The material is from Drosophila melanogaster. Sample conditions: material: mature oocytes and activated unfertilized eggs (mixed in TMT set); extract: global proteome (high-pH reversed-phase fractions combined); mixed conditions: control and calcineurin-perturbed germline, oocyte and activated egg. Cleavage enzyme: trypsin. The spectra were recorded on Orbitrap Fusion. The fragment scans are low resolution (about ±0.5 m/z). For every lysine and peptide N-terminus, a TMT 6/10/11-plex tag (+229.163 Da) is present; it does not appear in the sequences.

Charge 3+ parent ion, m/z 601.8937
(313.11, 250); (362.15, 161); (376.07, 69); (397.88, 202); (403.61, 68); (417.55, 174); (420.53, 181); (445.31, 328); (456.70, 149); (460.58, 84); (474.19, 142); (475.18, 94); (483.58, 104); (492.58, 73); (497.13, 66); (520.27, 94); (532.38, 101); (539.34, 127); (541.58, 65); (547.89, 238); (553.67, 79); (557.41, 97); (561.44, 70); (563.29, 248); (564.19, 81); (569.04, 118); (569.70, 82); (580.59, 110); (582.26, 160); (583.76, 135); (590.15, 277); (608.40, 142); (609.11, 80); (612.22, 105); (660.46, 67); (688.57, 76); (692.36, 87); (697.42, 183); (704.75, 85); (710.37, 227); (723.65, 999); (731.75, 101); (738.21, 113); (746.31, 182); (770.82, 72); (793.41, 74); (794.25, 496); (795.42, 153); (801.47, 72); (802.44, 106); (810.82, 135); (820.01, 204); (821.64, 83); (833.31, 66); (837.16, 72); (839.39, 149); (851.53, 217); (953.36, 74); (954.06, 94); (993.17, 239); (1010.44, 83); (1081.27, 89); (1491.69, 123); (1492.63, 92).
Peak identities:
ion	m/z
y2	313.11
b2	445.31
b7^2+	483.58
b8^2+	547.89
precursor-H3PO4^3+	569.70
b9-H3PO4^2+	582.26
b3	608.40
y5-H3PO4	612.22
b11-H3PO4^2+	697.42
y5	710.37
b4	723.65
b11^2+	746.31
b12-H3PO4^2+	770.82
b5	794.25
b5 M+1	795.42
b12^2+	820.01
y6	839.39
b6	851.53
y7	953.36
y8	1010.44
y9	1081.27
b11	1491.69
b11 M+1	1492.63
Interpretation: TNYDAGNES[+79.9663]DDFM[+15.9949] 99%
Modifications: phosphorylation on S9 and oxidation on M13
Molecular formula: C68[13C]4H104N16[15N]O33PS
Calculated monoisotopic mass: 1802.6545 Da
Mass error: +2.6 ppm
Residues whose order the peaks leave open: T1-N2, S9-D11